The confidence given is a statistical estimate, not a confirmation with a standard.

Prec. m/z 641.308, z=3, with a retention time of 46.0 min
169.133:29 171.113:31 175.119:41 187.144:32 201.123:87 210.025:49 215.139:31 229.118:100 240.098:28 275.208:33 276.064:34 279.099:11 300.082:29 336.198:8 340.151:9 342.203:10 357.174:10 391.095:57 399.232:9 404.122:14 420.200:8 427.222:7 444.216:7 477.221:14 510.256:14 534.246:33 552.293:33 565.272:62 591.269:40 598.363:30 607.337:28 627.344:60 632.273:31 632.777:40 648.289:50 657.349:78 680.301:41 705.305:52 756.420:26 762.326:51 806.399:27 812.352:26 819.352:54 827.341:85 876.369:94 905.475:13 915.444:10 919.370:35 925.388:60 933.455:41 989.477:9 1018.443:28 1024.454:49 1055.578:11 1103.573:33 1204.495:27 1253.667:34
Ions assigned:
m/z 175.119: y1 +R
m/z 420.200: y4 +GGM
m/z 477.221: y5 +G
m/z 534.246: y6 +G
m/z 591.269: y7 +G
m/z 648.289: y8 +G
m/z 705.305: y9 +G
m/z 762.326: y10 +G
m/z 819.352: y11 +G
m/z 876.369: y12 +G
m/z 989.477: y13 +L
m/z 933.455: b9
m/z 1103.573: b11 +LG
m/z 552.293: b11++
m/z 915.444: b9-H2O
m/z 357.174: int(ELGG)
Putative peptide: DGSKTTITELGGGGGGGGGGMR [0.99]
Mods: none | Calculated mass: 1920.8960 Da | Cleavages seen: 11 of 21 | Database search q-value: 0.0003 | Source protein: Fibrinogen alpha chain (LOC106578169, A0A1S3N9Y0) | Residues: 306-327 | Organism: Salmo salar
Probable co-eluting peptide: DC(cam)DYLPTGNKVPRPC(cam)K/3 at m/z 640.64, with b2 276.064, b3 391.095, y5 657.349, y6 756.420, y9 1055.578

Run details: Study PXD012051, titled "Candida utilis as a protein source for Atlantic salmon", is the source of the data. Species: Salmo salar. Sample conditions: material: blood plasma. Cleaved with trypsin. Spectra from Q Exactive.